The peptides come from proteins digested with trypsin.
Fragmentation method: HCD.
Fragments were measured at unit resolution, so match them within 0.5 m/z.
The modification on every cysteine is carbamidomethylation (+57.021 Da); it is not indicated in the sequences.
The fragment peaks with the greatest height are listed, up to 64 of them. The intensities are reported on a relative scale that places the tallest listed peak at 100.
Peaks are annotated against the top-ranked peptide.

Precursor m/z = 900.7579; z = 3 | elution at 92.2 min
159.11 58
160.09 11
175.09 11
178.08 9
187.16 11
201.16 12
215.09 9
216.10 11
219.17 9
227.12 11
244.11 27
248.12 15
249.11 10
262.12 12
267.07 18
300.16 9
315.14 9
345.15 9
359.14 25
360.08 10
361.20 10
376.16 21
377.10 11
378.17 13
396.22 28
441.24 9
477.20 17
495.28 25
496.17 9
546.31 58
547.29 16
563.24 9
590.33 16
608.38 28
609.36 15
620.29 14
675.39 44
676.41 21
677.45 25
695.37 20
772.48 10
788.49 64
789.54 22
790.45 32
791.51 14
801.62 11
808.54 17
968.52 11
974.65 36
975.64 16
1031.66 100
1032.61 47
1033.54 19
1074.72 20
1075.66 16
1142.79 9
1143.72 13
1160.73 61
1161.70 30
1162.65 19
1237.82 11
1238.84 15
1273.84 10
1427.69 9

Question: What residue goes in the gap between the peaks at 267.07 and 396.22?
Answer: Difference 129.15, in line with glutamate (E) (residue mass 129.04).

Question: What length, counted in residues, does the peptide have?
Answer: A total of 23 residues.

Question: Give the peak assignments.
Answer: 159.11 -> immonium W; 175.09 -> y1; 244.11 -> y2-H2O; 248.12 -> b4 2+; 262.12 -> y2; 267.07 -> b2; 359.14 -> y3-NH3; 376.16 -> y3; 378.17 -> b3-H2O; 396.22 -> b3; 477.20 -> b4-H2O; 495.28 -> b4; 496.17 -> b4 iso1; 546.31 -> y5; 547.29 -> y5 iso1; 590.33 -> b5-H2O; 608.38 -> b5; 609.36 -> b5 iso1; 675.39 -> y6; 676.41 -> y6 iso1; 677.45 -> b6-H2O; 695.37 -> b6; 788.49 -> y7; 789.54 -> y7 iso1; 790.45 -> b7-H2O; 791.51 -> b7-H2O iso1; 808.54 -> b7; 968.52 -> b8; 974.65 -> y8; 975.64 -> y8 iso1; 1031.66 -> y9; 1032.61 -> y9 iso1; 1160.73 -> y10; 1161.70 -> y10 iso1; 1273.84 -> y11; 1427.69 -> b12

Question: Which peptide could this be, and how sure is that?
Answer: EHEVLSLCSEQDIEGWLEGINSR
Estimated probability: 0.99
Alternatives: none

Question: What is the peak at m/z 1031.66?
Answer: Assignment for m/z 1031.66: y9, i.e. the last 9 residues (GWLEGINSR), charge 1+.